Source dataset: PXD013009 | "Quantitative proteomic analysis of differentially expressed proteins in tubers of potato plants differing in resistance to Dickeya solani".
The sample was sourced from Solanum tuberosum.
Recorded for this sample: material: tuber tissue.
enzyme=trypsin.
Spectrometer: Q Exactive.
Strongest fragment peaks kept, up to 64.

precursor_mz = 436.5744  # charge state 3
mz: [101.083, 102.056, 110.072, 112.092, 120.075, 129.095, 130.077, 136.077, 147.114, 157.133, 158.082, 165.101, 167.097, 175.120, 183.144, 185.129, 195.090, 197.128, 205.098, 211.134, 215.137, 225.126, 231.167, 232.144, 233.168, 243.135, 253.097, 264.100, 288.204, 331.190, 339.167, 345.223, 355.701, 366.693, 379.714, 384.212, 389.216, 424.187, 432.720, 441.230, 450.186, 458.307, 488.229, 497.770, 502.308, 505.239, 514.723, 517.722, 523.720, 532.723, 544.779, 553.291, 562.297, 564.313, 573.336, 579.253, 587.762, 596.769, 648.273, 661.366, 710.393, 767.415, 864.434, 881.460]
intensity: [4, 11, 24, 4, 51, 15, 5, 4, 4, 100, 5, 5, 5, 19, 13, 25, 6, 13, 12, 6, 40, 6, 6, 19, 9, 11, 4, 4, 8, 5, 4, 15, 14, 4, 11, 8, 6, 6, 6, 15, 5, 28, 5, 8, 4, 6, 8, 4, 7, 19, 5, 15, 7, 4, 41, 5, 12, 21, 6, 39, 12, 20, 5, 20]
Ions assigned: y1 175.120; y2 232.144; y3 345.223; y4 458.307; y5 573.336; y6 710.393; y6++ 355.701; y7 767.415; y7++ 384.212; y8 881.460; y8++ 441.230; y9++ 497.770; y10++ 562.297; b2 185.129; y8-NH3 864.434; y8-NH3++ 432.720; y10-H2O++ 553.291; a2 157.133; int(LE-CO) 215.137; int(LE) 243.135; imm. E 102.056; imm. H 110.072
Sequence: ALELNGHDLLGR
Reliability: 99%
Mods: none
Molecular formula: C56H94N18O18
Calculated monoisotopic mass: 1306.6993 Da
Precursor error: +1.5 ppm
Backbone bonds with an ion: 10 of 11
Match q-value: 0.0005
Observed mass: 1306.701 Da
Stretches of unproven order: A1-L2